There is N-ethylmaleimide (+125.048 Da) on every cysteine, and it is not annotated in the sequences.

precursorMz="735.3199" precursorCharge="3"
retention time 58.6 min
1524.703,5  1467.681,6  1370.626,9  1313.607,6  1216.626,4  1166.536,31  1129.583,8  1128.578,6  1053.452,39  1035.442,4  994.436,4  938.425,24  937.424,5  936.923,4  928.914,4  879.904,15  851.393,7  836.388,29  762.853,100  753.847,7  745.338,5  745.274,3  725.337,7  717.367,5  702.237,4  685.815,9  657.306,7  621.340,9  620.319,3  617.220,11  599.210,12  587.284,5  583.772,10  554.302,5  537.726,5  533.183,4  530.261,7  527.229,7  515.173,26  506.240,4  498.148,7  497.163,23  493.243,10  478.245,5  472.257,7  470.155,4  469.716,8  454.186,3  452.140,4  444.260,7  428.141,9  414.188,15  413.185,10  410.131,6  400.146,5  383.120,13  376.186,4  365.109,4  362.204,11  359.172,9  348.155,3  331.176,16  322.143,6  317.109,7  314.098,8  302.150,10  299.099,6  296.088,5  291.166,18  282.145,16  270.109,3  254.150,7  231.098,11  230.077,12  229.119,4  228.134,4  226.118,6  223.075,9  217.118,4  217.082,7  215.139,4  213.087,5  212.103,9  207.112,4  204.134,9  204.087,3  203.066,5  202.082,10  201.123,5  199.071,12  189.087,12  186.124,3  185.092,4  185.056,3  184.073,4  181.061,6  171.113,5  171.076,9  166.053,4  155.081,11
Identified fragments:
- 204.134: y2 +GK
- 291.166: y3 +S
- 362.204: y4 +A
- 493.243: y5 +M
- 621.340: y6 +K
- 851.393: y8 +DD
- 938.425: y9 +S
- 469.716: y9^2+
- 1053.452: y10 +D
- 527.229: y10^2+
- 1166.536: y11 +L
- 583.772: y11^2+
- 1313.607: y12 +F
- 657.306: y12^2+
- 1370.626: y13 +G
- 685.815: y13^2+
- 1467.681: y14 +P
- 1524.703: y15 +G
- 762.853: y15^2+
- 836.388: y16^2+ +F
- 879.904: y17^2+ +S
- 936.923: y18^2+ +N
- 994.436: y19^2+ +D
- 217.082: b2 +ES
- 533.183: b5 +DNS
- 186.124: y2-H2O
- 1035.442: y10-H2O
- 725.337: y14-H2O^2+
- 753.847: y15-H2O^2+
- 199.071: b2-H2O
- 314.098: b3-H2O
- 428.141: b4-H2O
- 515.173: b5-H2O
- 189.087: a2
- 155.081: internal GP
- 184.073: internal NS-H2O
- 185.056: internal SD-H2O
- 201.123: internal LD-CO
- 202.082: internal NS
- 203.066: internal SD
- 212.103: internal GPG
- 229.119: internal LD
- 230.077: internal DN
- 299.099: internal SDN-H2O
- 302.150: internal FGP
- 317.109: internal SDN
- 359.172: internal FGPG
- 376.186: internal FLD
- 530.261: internal PGFLD
- 937.424: y18^2+ iso1
Likeliest peptide: ESDNSFGPGFLDSDDKMASGK 0.99
Chemical formula: C92H138N24O37S
Cleavages seen: 17 of 20
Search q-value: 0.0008
Protein match: Transthyretin-like protein 2 (ttr-2, P34500)
Organism: Caenorhabditis elegans
Termini: one end was not made by the enzyme

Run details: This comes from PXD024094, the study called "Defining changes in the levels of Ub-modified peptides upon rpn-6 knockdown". The biological material was derived from Caenorhabditis elegans. Sample details: material: whole worms; genotype: wild type; time: day 5 of adulthood; extract: diGly (K-ε-GG) peptide enrichment; treatment: vector RNAi (control). The sample was digested using trypsin. Instrument: Q Exactive HF; fragmentation: HCD.